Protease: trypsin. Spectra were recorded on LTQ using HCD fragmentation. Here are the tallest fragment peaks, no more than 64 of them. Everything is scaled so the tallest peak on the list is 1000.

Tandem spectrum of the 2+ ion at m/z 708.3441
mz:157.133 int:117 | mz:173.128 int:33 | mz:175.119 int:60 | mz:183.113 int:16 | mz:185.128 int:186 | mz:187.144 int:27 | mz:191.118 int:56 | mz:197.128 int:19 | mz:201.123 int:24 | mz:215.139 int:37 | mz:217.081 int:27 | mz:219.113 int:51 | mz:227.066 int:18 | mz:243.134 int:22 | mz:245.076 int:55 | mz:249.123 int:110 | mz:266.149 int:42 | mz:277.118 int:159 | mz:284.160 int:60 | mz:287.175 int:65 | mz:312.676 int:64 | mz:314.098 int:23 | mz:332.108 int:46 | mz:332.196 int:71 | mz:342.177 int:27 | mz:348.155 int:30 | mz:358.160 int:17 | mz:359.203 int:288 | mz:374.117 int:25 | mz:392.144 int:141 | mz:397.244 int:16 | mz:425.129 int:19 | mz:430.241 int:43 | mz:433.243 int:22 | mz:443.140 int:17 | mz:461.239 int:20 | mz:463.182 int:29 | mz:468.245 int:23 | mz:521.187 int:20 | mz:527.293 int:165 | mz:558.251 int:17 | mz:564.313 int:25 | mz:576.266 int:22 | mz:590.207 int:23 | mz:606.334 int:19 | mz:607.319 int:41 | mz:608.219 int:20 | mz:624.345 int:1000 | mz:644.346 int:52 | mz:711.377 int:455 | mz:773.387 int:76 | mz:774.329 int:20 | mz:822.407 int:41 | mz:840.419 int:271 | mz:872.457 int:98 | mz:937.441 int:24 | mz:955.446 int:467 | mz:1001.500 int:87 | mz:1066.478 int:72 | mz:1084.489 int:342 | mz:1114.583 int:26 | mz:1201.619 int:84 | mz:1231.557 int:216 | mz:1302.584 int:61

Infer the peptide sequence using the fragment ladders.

Charge 2+ and m/z 708.3441 put the neutral mass of the precursor at 1414.674 Da.

y series (read from the C-terminus; start 19.018, water plus a proton):
y1 175.119: +156.101 = R
y3 359.203: +184.084 = a gap, perhaps P + S
y4 430.241: +71.038 = A
y5 527.293: +97.052 = P
y6 624.345: +97.052 = P
y7 711.377: +87.032 = S
y8 840.419: +129.042 = E
y9 955.446: +115.027 = D
y10 1084.489: +129.043 = E
y11 1231.557: +147.068 = F
y12 1302.584: +71.027 = A
MH+ exceeds the last y ion by 113.10, corresponding to L/I

Stepping through the b ions from the N-terminus, beginning from a proton (1.007):
b2 185.128: +184.121 = a gap, perhaps A + L/I
b3 332.196: +147.068 = F
b4 461.239: +129.043 = E
b5 576.266: +115.027 = D

So far the sequence reads LAFEDESPPA[184.084 Da]R, with masses in place of the unread parts. I and L are not distinguished.

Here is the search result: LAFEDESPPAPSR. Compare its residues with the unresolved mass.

The gap of 184.084 is PS, calculated 184.085.
Calculated mass 1414.673 Da; observed 1414.674 Da.

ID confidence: 0.99
Interpreted peaks: 157.133 [a2], 175.119 [y1], 185.128 [b2], 191.118 [int. AF-CO], 217.081 [int. ES], 219.113 [int. AF], 227.066 [int. ED-H2O], 245.076 [int. ED], 249.123 [int. FE-CO], 266.149 [int. PPA], 277.118 [int. FE], 312.676 [y6++], 314.098 [int. DES-H2O], 332.108 [int. DES], 332.196 [b3], 342.177 [y3-NH3], 348.155 [int. AFE], 359.203 [y3], 374.117 [int. EDE], 392.144 [int. FED], 430.241 [y4], 433.243 [a4], 461.239 [b4], 463.182 [int. AFED], 521.187 [int. FEDE], 527.293 [y5], 558.251 [b5-H2O], 576.266 [b5], 606.334 [y6-H2O], 607.319 [y6-NH3], 624.345 [y6], 711.377 [y7], 774.329 [b7-H2O], 822.407 [y8-H2O], 840.419 [y8], 937.441 [y9-H2O], 955.446 [y9], 1066.478 [y10-H2O], 1084.489 [y10], 1231.557 [y11], 1302.584 [y12]